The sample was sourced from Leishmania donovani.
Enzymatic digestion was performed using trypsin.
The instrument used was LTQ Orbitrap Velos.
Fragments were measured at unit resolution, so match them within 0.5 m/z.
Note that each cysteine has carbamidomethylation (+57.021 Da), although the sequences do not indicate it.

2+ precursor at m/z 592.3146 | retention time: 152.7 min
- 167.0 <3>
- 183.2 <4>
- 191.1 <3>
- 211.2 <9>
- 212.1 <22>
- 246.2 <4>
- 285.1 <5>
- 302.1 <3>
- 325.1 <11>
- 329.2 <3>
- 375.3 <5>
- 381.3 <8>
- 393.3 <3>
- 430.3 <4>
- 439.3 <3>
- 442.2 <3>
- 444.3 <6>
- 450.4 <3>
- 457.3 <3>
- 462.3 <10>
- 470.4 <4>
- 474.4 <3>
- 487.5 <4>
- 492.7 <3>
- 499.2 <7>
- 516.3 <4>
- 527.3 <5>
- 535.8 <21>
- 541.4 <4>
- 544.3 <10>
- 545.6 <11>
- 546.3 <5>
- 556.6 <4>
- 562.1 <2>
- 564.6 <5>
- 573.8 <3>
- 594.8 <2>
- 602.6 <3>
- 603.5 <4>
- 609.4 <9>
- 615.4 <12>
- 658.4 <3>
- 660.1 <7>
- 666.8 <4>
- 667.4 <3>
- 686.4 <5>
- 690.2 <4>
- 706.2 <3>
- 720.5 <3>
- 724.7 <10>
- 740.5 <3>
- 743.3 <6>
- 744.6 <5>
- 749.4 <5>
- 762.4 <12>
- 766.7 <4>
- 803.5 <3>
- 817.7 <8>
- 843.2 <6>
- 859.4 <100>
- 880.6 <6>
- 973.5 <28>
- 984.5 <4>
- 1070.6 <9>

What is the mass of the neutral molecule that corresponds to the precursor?
Subtract 1.00728 from the m/z and multiply the result by 2: 1182.615 Da.

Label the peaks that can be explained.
{"y3 +SFK": 381.3, "y4 +Y": 544.3, "y5 +A": 615.4, "y6 +F": 762.4, "y7 +P": 859.4, "y7^2+": 430.3, "y8 +N": 973.5, "y9 +P": 1070.6, "y9^2+": 535.8, "b2 +IP": 211.2, "b3 +N": 325.1, "b7": 803.5, "a2": 183.2}

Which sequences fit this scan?
- IPNPFAYSFK, probability 0.99

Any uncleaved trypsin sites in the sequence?
No missed sites.

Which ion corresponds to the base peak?
m/z 859.4 corresponds to y7, i.e. the last 7 residues (PFAYSFK), charge 1+.

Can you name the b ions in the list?
b2, b3 and b7.